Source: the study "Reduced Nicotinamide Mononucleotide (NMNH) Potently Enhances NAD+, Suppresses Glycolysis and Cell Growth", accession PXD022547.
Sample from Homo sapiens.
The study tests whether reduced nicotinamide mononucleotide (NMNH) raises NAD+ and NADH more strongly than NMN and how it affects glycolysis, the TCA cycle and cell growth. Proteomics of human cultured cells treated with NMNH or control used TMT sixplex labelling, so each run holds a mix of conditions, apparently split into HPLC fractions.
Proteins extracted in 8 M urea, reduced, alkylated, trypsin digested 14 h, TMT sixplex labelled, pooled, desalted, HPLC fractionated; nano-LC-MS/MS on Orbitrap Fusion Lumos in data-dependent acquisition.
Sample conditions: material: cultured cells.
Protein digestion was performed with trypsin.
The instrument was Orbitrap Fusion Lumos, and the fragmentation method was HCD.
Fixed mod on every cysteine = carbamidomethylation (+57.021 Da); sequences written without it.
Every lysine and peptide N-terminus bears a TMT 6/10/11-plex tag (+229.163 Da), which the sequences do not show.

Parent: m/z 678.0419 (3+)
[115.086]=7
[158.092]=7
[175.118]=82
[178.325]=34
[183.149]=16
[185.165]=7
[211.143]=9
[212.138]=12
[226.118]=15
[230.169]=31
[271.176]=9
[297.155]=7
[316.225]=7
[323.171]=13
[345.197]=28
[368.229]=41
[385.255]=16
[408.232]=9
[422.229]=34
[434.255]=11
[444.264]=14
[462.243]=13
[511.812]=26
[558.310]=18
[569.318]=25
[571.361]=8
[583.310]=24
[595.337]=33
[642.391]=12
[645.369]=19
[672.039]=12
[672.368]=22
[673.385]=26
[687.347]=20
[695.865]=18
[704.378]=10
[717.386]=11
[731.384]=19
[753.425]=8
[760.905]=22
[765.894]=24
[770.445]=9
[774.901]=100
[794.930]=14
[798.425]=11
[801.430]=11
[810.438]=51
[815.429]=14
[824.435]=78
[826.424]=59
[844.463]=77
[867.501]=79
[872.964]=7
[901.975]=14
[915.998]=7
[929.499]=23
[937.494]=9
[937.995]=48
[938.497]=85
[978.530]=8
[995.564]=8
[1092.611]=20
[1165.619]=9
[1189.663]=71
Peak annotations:
m/z 175.118: y1
m/z 385.255: y3
m/z 642.391: y6
m/z 770.445: y7
m/z 867.501: y8
m/z 434.255: y8^2+
m/z 995.564: y9
m/z 1092.611: y10
m/z 1189.663: y11
m/z 595.337: y11^2+
m/z 673.385: y12^2+
m/z 794.930: y14^2+
m/z 844.463: y15^2+
m/z 345.197: b1
m/z 444.264: b2
m/z 558.310: b3
m/z 687.347: b4
m/z 422.229: b5^2+
m/z 1165.619: b8
m/z 583.310: b8^2+
m/z 695.865: b10^2+
m/z 731.384: b11^2+
m/z 774.901: b12^2+
m/z 824.435: b13^2+
m/z 872.964: b14^2+
m/z 929.499: b15^2+
m/z 158.092: y1-NH3
m/z 271.176: y2-NH3
m/z 368.229: y3-NH3
m/z 753.425: y7-NH3
m/z 978.530: y9-NH3
m/z 826.424: b5-NH3
m/z 462.243: b6-NH3^2+
m/z 765.894: b12-H2O^2+
m/z 815.429: b13-H2O^2+
m/z 672.039: parent-H2O^3+
m/z 672.368: parent-NH3^3+
m/z 183.149: internal PL-CO
m/z 211.143: internal PL
m/z 226.118: internal PQ
m/z 297.155: internal PQA
m/z 323.171: internal PPQ
m/z 230.169: tag ion
Rank 1: DVNERPPQPQASVPLR [99%]
Chemical formula: C85[13C]4H147N26[15N]O27
Calculated monoisotopic mass: 2031.1064 Da
Matched intensity: 73%
Bonds covered: 15 of 15
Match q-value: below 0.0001
Taxon: Homo sapiens
Stretches of unproven order: none